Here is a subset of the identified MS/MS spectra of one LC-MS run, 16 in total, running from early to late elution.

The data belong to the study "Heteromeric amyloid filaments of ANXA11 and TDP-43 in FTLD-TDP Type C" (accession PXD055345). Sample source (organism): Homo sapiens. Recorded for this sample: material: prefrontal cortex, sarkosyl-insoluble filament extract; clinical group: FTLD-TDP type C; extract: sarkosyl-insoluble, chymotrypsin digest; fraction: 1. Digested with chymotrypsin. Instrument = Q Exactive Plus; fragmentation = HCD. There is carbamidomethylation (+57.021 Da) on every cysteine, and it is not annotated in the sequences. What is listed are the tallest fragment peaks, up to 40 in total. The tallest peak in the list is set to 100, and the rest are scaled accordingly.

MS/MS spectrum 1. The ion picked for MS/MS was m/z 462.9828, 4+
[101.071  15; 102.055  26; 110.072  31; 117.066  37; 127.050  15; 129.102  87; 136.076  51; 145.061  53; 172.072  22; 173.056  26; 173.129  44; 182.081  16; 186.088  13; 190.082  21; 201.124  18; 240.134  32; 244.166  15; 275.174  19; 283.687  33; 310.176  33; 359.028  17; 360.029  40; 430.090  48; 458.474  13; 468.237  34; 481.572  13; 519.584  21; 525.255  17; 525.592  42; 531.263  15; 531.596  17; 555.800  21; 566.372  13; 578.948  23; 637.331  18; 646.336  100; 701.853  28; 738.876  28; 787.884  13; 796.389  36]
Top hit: GSLDGQGSEHTVDKKKY [0.90]
Intensity explained: 63%
Identified fragments: imm. Q at 101.071 | imm. E at 102.055 | imm. H at 110.072 | a2 at 117.066 | b2-18 at 127.050 | imm. Y at 136.076 | b2 at 145.061 | internal DG at 173.056 | internal SL-28 at 173.129 | y1 at 182.081 | internal GQ at 186.088 | internal SL at 201.124 | b3-18 at 240.134 | y4-17^2+ at 275.174 | y4^2+ at 283.687 | y2 at 310.176 | y14^3+ at 531.263 | y14^3+ iso1 at 531.596 | y4 at 566.372 | y11-18^2+ at 637.331 | y11^2+ at 646.336 | y12-17^2+ at 701.853 | y13^2+ at 738.876 | y14-17^2+ at 787.884 | y14^2+ at 796.389

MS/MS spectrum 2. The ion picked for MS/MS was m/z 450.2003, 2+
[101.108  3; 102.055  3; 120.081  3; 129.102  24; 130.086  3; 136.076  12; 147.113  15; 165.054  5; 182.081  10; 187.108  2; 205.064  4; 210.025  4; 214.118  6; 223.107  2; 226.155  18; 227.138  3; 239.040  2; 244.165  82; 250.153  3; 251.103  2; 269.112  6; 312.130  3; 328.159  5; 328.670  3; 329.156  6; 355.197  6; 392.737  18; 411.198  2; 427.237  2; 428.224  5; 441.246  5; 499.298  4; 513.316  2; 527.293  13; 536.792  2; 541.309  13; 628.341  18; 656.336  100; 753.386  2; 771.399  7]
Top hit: VNNVGM[Oxidation]SY [0.90]
Intensity explained: 9%
Identified fragments: imm. Y at 136.076 | y1 at 182.081 | b2 at 214.118 | y2-18 at 251.103 | y2 at 269.112 | b3 at 328.159

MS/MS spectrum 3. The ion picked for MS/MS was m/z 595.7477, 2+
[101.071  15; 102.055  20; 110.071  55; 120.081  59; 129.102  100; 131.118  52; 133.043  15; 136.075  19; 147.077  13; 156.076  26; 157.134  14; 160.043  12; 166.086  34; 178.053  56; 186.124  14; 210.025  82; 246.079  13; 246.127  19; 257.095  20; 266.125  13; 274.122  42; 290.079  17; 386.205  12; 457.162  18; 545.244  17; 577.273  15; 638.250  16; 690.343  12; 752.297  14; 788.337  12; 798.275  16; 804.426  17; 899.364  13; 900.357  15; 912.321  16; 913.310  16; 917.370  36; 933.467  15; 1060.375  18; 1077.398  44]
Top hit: ICEQDHQNF [0.99]
Intensity explained: 40%
Identified fragments: imm. Q at 101.071 | imm. E at 102.055 | imm. H at 110.071 | imm. F at 120.081 | imm. C(cam) at 133.043 | y1 at 166.086 | a2 at 246.127 | b2 at 274.122 | y4 at 545.244 | y6 at 788.337 | y7-18 at 899.364 | y7-17 at 900.357 | y7 at 917.370 | y8-17 at 1060.375 | y8 at 1077.398

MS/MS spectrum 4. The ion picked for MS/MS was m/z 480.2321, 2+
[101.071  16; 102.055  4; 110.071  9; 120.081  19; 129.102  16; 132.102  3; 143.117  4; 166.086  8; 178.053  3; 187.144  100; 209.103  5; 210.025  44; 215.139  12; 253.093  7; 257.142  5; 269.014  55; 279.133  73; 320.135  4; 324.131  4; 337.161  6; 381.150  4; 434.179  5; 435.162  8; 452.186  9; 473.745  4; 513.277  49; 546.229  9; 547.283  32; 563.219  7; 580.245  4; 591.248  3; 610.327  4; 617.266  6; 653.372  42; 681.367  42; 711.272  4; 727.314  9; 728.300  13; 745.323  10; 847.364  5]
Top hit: TLQAHDQF [0.99]
Intensity explained: 35%
Identified fragments: imm. Q at 101.071 | imm. H at 110.071 | imm. F at 120.081 | y1 at 166.086 | a2 at 187.144 | b2 at 215.139 | internal AHD at 324.131 | internal QAH at 337.161 | internal HDQ at 381.150 | internal QAHD at 452.186 | y4 at 546.229 | y5 at 617.266 | y6-18 at 727.314 | y6-17 at 728.300 | y6 at 745.323

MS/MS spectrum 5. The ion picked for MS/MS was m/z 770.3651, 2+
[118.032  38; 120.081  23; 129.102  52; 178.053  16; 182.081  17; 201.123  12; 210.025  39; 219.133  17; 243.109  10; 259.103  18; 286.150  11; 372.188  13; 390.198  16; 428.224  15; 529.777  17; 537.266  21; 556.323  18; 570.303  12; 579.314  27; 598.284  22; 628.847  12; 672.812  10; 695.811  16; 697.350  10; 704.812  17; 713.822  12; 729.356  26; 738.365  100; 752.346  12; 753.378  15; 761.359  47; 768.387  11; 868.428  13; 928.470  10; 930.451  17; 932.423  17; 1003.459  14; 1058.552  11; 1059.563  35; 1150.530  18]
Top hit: ERAAKM[Oxidation]NDAFGGGSL [0.99]
Intensity explained: 49%
Identified fragments: imm. F at 120.081 | y2-18 at 201.123 | y2 at 219.133 | internal GGGS at 259.103 | b2 at 286.150 | y5-18 at 372.188 | y5 at 390.198 | b4 at 428.224 | y6 at 537.266 | b5 at 556.323 | b14-18^2+ at 695.811 | b14^2+ at 704.812 | parent-64^2+ at 738.365 | parent-18^2+ at 761.359 | b8-64 at 868.428 | b8 at 932.423 | b9 at 1003.459 | b10 at 1150.530

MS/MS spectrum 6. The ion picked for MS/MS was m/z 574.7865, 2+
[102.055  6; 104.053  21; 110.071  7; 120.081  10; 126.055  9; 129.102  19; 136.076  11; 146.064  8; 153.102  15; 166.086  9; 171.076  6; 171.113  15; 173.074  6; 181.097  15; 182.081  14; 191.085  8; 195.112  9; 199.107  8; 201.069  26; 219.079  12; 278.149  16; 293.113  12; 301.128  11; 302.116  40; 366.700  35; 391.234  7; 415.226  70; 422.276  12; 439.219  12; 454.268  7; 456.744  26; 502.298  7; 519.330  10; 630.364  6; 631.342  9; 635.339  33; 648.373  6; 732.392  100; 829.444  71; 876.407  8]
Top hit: MSTPPPVKEY [0.99]
Intensity explained: 80%
Identified fragments: imm. E at 102.055 | imm. M at 104.053 | imm. Y at 136.076 | internal TP-28 at 171.113 | internal TP-18 at 181.097 | y1 at 182.081 | a2 at 191.085 | internal PP at 195.112 | internal TP at 199.107 | b2-18 at 201.069 | b2 at 219.079 | y2-18 at 293.113 | b3-18 at 302.116 | y6^2+ at 366.700 | internal PPPV at 391.234 | y7^2+ at 415.226 | internal PPVK at 422.276 | y3 at 439.219 | internal PVKE at 454.268 | y8-18^2+ at 456.744 | internal PPPVK at 519.330 | y5 at 635.339 | internal PPPVKE at 648.373 | y6 at 732.392 | y7 at 829.444

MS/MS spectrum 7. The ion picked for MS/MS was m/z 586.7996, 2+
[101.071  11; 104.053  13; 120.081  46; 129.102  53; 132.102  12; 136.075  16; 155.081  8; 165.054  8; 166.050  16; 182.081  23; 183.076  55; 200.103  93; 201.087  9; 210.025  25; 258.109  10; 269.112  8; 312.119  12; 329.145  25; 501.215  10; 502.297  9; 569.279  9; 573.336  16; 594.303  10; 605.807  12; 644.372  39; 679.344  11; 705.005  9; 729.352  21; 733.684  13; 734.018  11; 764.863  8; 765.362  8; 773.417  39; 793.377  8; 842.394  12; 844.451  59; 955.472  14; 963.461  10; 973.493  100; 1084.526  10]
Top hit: AQEAEAARVDL [0.99]
Intensity explained: 57%
Identified fragments: imm. Q at 101.071 | y1 at 132.102 | b2-17 at 183.076 | b2 at 200.103 | internal EA at 201.087 | internal QE at 258.109 | b3-17 at 312.119 | b3 at 329.145 | y4 at 502.297 | y5 at 573.336 | y6 at 644.372 | y7 at 773.417 | y8 at 844.451 | y9 at 973.493 | y10-17 at 1084.526

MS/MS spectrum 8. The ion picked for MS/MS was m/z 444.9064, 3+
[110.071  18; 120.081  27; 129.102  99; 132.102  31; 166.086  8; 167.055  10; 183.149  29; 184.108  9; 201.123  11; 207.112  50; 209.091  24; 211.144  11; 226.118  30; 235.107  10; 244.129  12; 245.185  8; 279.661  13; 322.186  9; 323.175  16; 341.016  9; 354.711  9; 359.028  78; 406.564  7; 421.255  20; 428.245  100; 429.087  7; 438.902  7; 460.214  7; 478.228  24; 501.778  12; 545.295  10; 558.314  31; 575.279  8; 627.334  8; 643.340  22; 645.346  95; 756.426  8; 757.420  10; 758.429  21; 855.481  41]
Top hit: DKSFPISHVRF [0.99]
Intensity explained: 66%
Identified fragments: imm. H at 110.071 | imm. F at 120.081 | y1 at 166.086 | internal PI-28 at 183.149 | internal IS at 201.123 | internal SF-28 at 207.112 | internal PI at 211.144 | b2-18 at 226.118 | internal SF at 235.107 | b2 at 244.129 | y4^2+ at 279.661 | y2 at 322.186 | y5^2+ at 323.175 | y10^3+ at 406.564 | y3 at 421.255 | y7^2+ at 428.245 | parent-18^3+ at 438.902 | b4-18 at 460.214 | b4 at 478.228 | y8^2+ at 501.778 | y9^2+ at 545.295 | y4 at 558.314 | b5 at 575.279 | y5-18 at 627.334 | y5 at 645.346 | y6 at 758.429 | y7 at 855.481

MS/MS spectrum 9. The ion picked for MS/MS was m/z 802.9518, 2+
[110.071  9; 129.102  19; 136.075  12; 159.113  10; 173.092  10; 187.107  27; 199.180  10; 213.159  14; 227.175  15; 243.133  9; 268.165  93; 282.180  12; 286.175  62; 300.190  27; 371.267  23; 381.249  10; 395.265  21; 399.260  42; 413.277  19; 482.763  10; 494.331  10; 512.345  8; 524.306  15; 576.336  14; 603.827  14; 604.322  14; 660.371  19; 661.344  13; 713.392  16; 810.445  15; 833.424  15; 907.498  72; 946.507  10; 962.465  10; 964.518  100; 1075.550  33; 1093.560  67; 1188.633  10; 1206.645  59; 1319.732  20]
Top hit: VSVLLEGPPHSGKTAL [0.99]
Intensity explained: 89%
Identified fragments: imm. H at 110.071 | a2 at 159.113 | internal TA at 173.092 | b2 at 187.107 | internal LL-28 at 199.180 | internal VL at 213.159 | internal LL at 227.175 | internal LE at 243.133 | b3-18 at 268.165 | internal SVL-18 at 282.180 | b3 at 286.175 | internal SVL at 300.190 | a4 at 371.267 | b4-18 at 381.249 | b4 at 399.260 | internal SVLL at 413.277 | y10^2+ at 482.763 | b5-18 at 494.331 | b5 at 512.345 | y6 at 576.336 | y12^2+ at 603.827 | internal PPHSGK at 604.322 | y13^2+ at 660.371 | y7 at 713.392 | y8 at 810.445 | y9 at 907.498 | y10-18 at 946.507 | y10 at 964.518 | y11-18 at 1075.550 | y11 at 1093.560 | y12-18 at 1188.633 | y12 at 1206.645 | y13 at 1319.732

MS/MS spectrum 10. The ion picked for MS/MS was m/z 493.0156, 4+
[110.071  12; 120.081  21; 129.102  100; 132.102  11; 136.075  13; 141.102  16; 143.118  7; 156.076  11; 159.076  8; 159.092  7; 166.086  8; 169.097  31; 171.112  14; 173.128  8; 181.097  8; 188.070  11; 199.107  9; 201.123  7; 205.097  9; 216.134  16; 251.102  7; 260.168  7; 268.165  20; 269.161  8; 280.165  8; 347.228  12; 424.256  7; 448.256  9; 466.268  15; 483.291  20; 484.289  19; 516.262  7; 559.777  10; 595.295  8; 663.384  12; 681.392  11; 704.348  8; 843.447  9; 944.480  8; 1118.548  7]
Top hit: SKPAVPTVASSTDMLHSKL [0.99]
Intensity explained: 37%
Identified fragments: imm. H at 110.071 | y1 at 132.102 | b2-17 at 199.107 | b2 at 216.134 | internal PAV at 268.165 | y3 at 347.228 | b5-17 at 466.268 | b5 at 483.291 | y4 at 484.289 | y9^2+ at 516.262 | y10^2+ at 559.777 | y11^2+ at 595.295 | b7-18 at 663.384 | b7 at 681.392 | y8 at 944.480 | y10 at 1118.548

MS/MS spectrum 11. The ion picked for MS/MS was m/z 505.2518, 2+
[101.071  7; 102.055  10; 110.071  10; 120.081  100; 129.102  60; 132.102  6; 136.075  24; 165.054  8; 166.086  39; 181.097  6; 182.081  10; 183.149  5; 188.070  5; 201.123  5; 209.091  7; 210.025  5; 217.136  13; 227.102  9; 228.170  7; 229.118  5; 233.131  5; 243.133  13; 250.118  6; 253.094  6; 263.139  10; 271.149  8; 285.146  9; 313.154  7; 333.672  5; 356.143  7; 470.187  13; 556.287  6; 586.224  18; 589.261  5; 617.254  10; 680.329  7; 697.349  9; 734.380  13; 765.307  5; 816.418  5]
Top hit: KVPEENFF [0.90]
Intensity explained: 42%
Identified fragments: imm. E at 102.055 | imm. F at 120.081 | y1 at 166.086 | b2 at 228.170 | y2 at 313.154 | internal PEE at 356.143 | internal PEEN at 470.187 | internal PEENF at 617.254 | b6-17 at 680.329 | b6 at 697.349 | y6-17 at 765.307

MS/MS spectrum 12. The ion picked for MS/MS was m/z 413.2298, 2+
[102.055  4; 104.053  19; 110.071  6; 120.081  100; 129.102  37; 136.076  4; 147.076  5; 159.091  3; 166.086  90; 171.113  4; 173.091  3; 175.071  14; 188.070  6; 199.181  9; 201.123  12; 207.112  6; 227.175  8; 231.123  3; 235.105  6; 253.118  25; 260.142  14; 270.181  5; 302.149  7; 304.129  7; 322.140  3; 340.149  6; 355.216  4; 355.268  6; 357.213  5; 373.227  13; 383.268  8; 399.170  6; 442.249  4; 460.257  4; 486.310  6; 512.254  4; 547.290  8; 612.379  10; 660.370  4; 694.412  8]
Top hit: MKIISSF [0.99]
Intensity explained: 71%
Identified fragments: imm. M at 104.053 | imm. F at 120.081 | internal SS-28 at 147.076 | y1 at 166.086 | internal SS at 175.071 | internal II-28 at 199.181 | internal IS at 201.123 | internal II at 227.175 | y2-18 at 235.105 | y2 at 253.118 | b2 at 260.142 | y3-18 at 322.140 | y3 at 340.149 | b3-18 at 355.216 | internal KII at 355.268 | b3 at 373.227 | b4 at 486.310 | b6 at 660.370 | y6 at 694.412

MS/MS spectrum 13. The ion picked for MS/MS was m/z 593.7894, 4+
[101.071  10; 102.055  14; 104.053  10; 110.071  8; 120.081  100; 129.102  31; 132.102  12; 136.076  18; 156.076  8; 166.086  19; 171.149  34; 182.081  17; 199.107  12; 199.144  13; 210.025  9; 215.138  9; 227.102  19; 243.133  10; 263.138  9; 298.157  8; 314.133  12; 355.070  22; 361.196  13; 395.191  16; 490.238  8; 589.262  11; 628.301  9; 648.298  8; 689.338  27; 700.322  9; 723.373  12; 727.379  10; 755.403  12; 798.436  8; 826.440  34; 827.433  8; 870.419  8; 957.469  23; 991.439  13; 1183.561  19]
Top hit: VVSRDPTAFSEPESFQPHRW [0.90]
Intensity explained: 59%
Identified fragments: imm. Q at 101.071 | imm. E at 102.055 | imm. H at 110.071 | imm. F at 120.081 | a2 at 171.149 | y4^3+ at 199.107 | b2 at 199.144 | internal EP at 227.102 | y4^2+ at 298.157 | internal DPT at 314.133 | y2 at 361.196 | y9^3+ at 395.191 | internal PESFQ at 589.262 | y10-17^2+ at 648.298 | y11^2+ at 700.322 | y5 at 723.373 | b7 at 755.403 | b8 at 826.440 | y7 at 957.469 | y9 at 1183.561

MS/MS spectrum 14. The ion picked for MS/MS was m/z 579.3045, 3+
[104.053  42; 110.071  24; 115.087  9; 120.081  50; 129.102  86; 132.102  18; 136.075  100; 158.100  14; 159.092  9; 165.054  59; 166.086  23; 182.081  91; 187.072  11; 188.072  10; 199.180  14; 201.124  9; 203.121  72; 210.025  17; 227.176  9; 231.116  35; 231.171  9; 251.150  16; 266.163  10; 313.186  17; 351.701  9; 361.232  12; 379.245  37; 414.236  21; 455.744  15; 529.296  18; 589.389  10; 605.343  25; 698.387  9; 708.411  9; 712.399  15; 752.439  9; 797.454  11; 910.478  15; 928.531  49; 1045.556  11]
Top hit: KHLPIYSEKIVDMY [0.99]
Intensity explained: 36%
Identified fragments: imm. M at 104.053 | imm. H at 110.071 | imm. Y at 136.075 | y1 at 182.081 | b2 at 266.163 | b3-18 at 361.232 | b3 at 379.245 | b5 at 589.389 | b10^2+ at 605.343 | b12^2+ at 712.399 | b6 at 752.439

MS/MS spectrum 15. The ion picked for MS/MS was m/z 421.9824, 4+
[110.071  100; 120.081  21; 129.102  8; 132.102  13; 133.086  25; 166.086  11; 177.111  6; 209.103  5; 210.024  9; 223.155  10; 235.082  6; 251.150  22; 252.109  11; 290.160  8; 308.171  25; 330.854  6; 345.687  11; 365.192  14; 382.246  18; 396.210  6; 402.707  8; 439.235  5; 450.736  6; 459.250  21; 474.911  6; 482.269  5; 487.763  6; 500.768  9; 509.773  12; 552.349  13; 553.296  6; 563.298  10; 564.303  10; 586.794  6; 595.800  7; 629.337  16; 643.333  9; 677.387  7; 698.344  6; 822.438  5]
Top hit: INHAPRLDTDGIHLL [0.99]
Intensity explained: 62%
Identified fragments: imm. H at 110.071 | y1 at 132.102 | internal HA at 209.103 | internal IH-28 at 223.155 | internal IH at 251.150 | internal NH at 252.109 | internal GIH at 308.171 | b3 at 365.192 | y3 at 382.246 | b8-17^2+ at 450.736 | b8^2+ at 459.250 | internal PRLD at 482.269 | b9-18^2+ at 500.768 | b9^2+ at 509.773 | y5 at 552.349 | b11-18^2+ at 586.794 | b11^2+ at 595.800 | b12-18^2+ at 643.333 | internal PRLDTD at 698.344

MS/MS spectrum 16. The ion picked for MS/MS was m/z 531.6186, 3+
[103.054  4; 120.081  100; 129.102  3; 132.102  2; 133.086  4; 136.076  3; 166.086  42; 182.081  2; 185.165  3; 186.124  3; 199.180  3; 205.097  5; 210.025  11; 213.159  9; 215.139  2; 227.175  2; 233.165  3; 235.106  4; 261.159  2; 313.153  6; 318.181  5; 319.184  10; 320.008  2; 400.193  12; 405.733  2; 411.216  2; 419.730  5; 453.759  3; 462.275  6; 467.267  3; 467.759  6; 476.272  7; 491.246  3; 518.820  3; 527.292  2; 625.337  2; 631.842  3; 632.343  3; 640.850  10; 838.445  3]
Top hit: QRDPKNVLITDFF [0.99]
Intensity explained: 73%
Identified fragments: imm. F at 120.081 | y1 at 166.086 | internal VL-28 at 185.165 | internal LI-28 at 199.180 | internal VL at 213.159 | internal IT at 215.139 | internal LI at 227.175 | y2 at 313.153 | b3 at 400.193 | b7-17^2+ at 411.216 | b7^2+ at 419.730 | b8-18^2+ at 467.267 | b8-17^2+ at 467.759 | b8^2+ at 476.272 | b5 at 625.337 | b11-18^2+ at 631.842 | b11-17^2+ at 632.343 | b11^2+ at 640.850 | b7 at 838.445